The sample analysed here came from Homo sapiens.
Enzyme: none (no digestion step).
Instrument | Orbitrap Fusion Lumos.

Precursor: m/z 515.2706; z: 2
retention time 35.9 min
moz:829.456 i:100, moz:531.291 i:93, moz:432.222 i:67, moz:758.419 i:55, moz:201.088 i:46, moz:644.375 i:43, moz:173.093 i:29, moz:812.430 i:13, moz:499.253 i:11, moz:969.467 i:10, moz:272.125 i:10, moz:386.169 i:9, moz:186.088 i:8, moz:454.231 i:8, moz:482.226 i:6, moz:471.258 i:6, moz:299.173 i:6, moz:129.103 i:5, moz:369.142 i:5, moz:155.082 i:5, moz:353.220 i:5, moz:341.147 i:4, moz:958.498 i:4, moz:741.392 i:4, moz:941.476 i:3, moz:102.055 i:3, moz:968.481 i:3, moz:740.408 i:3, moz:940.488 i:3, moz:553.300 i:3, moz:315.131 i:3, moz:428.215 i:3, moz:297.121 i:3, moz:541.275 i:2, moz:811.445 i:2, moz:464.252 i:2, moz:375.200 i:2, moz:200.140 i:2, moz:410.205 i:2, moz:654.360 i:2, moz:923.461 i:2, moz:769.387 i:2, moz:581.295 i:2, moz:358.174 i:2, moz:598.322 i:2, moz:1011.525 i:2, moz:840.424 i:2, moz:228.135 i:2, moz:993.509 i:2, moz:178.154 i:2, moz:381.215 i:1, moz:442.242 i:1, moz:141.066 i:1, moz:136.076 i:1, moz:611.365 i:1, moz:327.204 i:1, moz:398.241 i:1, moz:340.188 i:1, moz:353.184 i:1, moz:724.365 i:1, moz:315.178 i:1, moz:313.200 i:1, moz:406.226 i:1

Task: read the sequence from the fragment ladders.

The precursor ion at m/z 515.2706 carries charge 2+, so its neutral mass is 1028.527 Da.

The y series is read from the C-terminus and starts from water plus a proton (19.018):
y ion 375.200: +356.182 = residues left unassigned
y ion 432.222: +57.022 = G
y ion 531.291: +99.069 = V
y ion 644.375: +113.084 = L/I
y ion 758.419: +114.044 = N
y ion 829.456: +71.037 = A
y ion 958.498: +129.042 = E
Last y ion to MH+: 71.04 = A

For the b series, read from the N-terminus and start from a proton (1.007):
b2 201.088: +200.081 = a gap (could be A + E, or C + P, in either order)
b3 272.125: +71.037 = A
b4 386.169: +114.044 = N
b5 499.253: +113.084 = L/I
b6 598.322: +99.069 = V
b8 811.445: +213.123 = a gap (could be G + R, or N + V, in either order)
b9 940.488: +129.043 = E
From the end of the b ladder to the whole peptide (MH+, less water): 71.04 = A

b 811.445 plus y 375.200 differs from the neutral mass plus two protons by 156.10 = R

Sequence matched: AEANLVGREA (theoretical mass 1028.525 Da). Note that the steps do not separate L from I.

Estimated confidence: firm, 99%
Peak labels:
* 375.200 = y3
* 432.222 = y4
* 531.291 = y5
* 644.375 = y6
* 758.419 = y7
* 829.456 = y8
* 958.498 = y9
* 201.088 = b2
* 272.125 = b3
* 386.169 = b4
* 499.253 = b5
* 598.322 = b6
* 811.445 = b8
* 406.226 = b8++
* 940.488 = b9
* 358.174 = y3-NH3
* 740.408 = y7-H2O
* 741.392 = y7-NH3
* 812.430 = y8-NH3
* 941.476 = y9-NH3
* 369.142 = b4-NH3
* 482.226 = b5-NH3
* 581.295 = b6-NH3
* 923.461 = b9-NH3
* 173.093 = a2
* 471.258 = a5
* 186.088 = int AN
* 200.140 = int NL-CO
* 228.135 = int NL
* 297.121 = int EAN-H2O
* 299.173 = int ANL
* 313.200 = int VGR
* 315.131 = int EAN
* 327.204 = int NLV
* 398.241 = int ANLV
* 428.215 = int EANL
* 442.242 = int VGRE
* 102.055 = immonium E